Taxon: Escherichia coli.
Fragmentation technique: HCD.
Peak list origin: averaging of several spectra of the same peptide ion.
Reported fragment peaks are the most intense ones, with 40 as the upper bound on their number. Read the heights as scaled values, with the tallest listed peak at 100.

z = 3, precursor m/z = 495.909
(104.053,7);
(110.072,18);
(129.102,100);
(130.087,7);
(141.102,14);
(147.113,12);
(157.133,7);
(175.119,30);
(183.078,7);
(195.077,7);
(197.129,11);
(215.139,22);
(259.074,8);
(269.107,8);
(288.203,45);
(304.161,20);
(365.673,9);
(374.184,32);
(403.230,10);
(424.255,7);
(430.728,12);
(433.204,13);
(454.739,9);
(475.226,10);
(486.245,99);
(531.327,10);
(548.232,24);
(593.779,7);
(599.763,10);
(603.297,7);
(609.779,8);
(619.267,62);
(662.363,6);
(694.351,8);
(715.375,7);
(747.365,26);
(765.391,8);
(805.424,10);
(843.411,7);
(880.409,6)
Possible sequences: {"KNH(cam)EEEMKDLR": 0.45, "KNHEEEM(cam)KDLR": 0.10, "KNHEEE(cam)MKDLR": 0.10, "KNHE(cam)EEMKDLR": 0.10, "another sequence or form": 0.25}
Peak annotations for the leading candidate: y1 175.119, y2 288.203, y3 403.230, y4 531.327, y5 662.363, b9^2+ 599.763, M immonium 104.053, H immonium 110.072